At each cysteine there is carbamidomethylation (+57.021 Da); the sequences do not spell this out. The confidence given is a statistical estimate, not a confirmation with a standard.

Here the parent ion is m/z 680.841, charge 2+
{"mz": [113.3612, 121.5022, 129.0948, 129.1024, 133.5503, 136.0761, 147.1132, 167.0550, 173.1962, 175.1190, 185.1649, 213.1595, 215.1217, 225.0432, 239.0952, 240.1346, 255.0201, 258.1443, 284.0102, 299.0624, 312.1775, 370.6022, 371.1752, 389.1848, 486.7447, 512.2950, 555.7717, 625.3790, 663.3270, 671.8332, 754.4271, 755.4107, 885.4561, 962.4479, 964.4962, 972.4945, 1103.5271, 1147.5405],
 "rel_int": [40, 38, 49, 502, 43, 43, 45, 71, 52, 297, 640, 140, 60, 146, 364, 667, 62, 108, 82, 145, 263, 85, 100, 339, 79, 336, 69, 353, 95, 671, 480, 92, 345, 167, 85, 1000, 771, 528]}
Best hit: EKMSMEISIHR - confident
Modifications: none; Theoretical neutral mass: 1359.6639 Da; Backbone bonds with an ion: 8 of 10; From protein: Serine/threonine-protein kinase PLK1 (PLK1, P53350); Protein positions: 96-106
What each peak is:
* 175.1190 = y1
* 312.1775 = y2
* 512.2950 = y4
* 625.3790 = y5
* 754.4271 = y6
* 885.4561 = y7
* 972.4945 = y8
* 486.7447 = y8²⁺
* 1103.5271 = y9
* 258.1443 = b2
* 389.1848 = b3
* 240.1346 = b2-H2O
* 371.1752 = b3-H2O
* 671.8332 = precursor-H2O²⁺

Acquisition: Sampled organism(s): Homo sapiens. The digestion used trypsin. The peptide ions were fragmented by HCD.